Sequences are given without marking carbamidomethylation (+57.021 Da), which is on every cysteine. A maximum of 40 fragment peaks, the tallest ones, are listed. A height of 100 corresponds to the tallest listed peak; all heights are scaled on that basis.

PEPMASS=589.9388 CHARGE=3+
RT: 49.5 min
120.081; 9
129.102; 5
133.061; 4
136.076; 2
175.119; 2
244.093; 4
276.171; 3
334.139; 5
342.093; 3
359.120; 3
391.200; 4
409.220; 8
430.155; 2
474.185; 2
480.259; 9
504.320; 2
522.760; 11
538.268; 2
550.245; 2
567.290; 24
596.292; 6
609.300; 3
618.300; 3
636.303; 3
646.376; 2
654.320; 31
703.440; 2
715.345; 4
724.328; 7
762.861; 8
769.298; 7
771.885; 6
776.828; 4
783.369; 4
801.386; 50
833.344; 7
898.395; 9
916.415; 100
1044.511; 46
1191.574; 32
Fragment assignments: 175.12 y1+, 409.22 y3+, 480.26 y4+, 567.29 y5+, 654.32 y6+, 801.39 y7+, 916.42 y8+, 1044.51 y9+, 522.76 y9++, 1191.57 y10+, 596.29 y10++, 762.86 y13++, 244.09 b2+, 359.12 b3+, 430.16 b4+, 636.30 y6-H2O+, 783.37 y7-H2O+, 898.40 y8-H2O+, 342.09 b3-NH3+, 276.17 internal FK, 334.14 internal DAF, 391.20 internal FKD, 538.27 internal FFKD, 120.08 immonium F
Call: DQDAFFKDFSSAFSR, confident, 99%
Monoisotopic mass: 1766.7900 Da; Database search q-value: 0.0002; Precursor neutral mass: 1766.795 Da; Residues whose order the peaks leave open: D1-Q2, F13-S14

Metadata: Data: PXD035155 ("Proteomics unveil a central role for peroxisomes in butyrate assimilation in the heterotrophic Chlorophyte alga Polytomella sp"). Sampled organism(s): Polytomella sp. SAG 198.80. Sample details: strain: SAG 198.80; material: cells; medium: HBP medium with butyrate (1 gC/L); time: exponential growth phase. The peptides come from proteins digested with trypsin. Analysis was carried out on Q Exactive HF.